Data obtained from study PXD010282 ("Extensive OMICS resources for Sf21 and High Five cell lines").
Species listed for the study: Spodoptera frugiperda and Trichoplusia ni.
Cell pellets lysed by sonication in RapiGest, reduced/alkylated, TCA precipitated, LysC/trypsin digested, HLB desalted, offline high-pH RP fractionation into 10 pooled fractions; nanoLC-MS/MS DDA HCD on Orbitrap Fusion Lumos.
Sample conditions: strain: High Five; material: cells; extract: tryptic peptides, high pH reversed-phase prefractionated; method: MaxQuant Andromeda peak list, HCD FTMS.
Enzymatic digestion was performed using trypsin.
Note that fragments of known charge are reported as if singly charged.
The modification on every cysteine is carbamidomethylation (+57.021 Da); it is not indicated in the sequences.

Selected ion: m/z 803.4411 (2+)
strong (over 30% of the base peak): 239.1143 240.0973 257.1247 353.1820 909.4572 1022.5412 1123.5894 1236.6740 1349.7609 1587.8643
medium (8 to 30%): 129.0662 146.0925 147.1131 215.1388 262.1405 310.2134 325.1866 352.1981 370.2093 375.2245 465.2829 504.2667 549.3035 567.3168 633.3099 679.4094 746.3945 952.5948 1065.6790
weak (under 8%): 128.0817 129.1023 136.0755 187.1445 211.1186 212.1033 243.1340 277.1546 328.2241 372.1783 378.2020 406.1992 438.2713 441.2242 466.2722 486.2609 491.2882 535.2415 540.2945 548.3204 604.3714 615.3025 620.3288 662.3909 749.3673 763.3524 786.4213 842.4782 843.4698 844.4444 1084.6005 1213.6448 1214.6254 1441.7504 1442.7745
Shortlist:
1. QQIITLYLEELDK (prob. 0.99)
PTMs: none
Calculated mass: 1604.8661 Da
Error: +0.9 ppm
Bonds covered: 11 of 12
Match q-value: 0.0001
Taxon: Trichoplusia ni
Fragment ions: 147.11 is y1, 262.14 is y2, 375.22 is y3, 504.27 is y4, 633.31 is y5, 746.39 is y6, 909.46 is y7, 1022.54 is y8, 1123.59 is y9, 1236.67 is y10, 1349.76 is y11, 257.12 is b2, 370.21 is b3, 129.10 is y1-H2O, 486.26 is y4-H2O, 615.30 is y5-H2O, 239.11 is b2-H2O, 240.10 is b2-NH3, 352.20 is b3-H2O, 353.18 is b3-NH3, 465.28 is b4-H2O, 567.32 is b5-NH3, 679.41 is b6-H2O, 842.48 is b7-H2O, 843.47 is b7-NH3, 1084.60 is b9-H2O, 1213.64 is b10-H2O, 1214.63 is b10-NH3, 1441.75 is b12-H2O, 187.14 is int(IT-CO), 215.14 is int(IT), 243.13 is int(LE), 277.15 is int(LY), 310.21 is int(IIT-H2O), 328.22 is int(IIT), 372.18 is int(LEE), 378.20 is int(TLY), 406.20 is int(YLE), 491.29 is int(ITLY), 535.24 is int(YLEE), 136.08 is Y immonium